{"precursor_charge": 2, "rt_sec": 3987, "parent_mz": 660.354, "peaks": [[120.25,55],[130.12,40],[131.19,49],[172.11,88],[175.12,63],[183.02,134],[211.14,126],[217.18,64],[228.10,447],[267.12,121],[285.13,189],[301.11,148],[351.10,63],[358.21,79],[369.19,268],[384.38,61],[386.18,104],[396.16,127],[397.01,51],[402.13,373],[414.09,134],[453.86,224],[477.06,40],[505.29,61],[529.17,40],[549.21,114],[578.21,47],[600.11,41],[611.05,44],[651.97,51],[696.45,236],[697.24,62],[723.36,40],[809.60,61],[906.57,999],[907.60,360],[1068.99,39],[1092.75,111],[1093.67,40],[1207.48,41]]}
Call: INGEPLFFPSAK
Confidence in the match: confident, 99%
Explained intensity: 72% | Cleavages seen: 7 of 11
What each peak is: 402.13 -> y(4); 549.21 -> y(5); 696.45 -> y(6); 809.60 -> y(7); 906.57 -> y(8); 453.86 -> y(8)^2+; 1092.75 -> y(10); 228.10 -> b(2); 285.13 -> b(3); 414.09 -> b(4); 130.12 -> y(1)-17; 384.38 -> y(4)-18; 211.14 -> b(2)-17; 267.12 -> b(3)-18; 396.16 -> b(4)-18; 386.18 -> a(4); 120.25 -> imm F; 907.60 -> y(8) iso1; 1093.67 -> y(10) iso1

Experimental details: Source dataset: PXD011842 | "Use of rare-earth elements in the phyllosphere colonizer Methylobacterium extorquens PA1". Species sampled: Methylorubrum extorquens PA1. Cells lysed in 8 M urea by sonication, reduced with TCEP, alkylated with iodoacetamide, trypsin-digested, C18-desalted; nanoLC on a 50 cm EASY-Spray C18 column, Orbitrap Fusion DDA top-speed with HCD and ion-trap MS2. Conditions of this sample: strain: PA1; material: bacterial cells. Proteins were cut into peptides with trypsin. Tandem mass spectra were obtained on Orbitrap Fusion by means of HCD fragmentation. Fragment masses are of low resolution, good to about 0.5 m/z.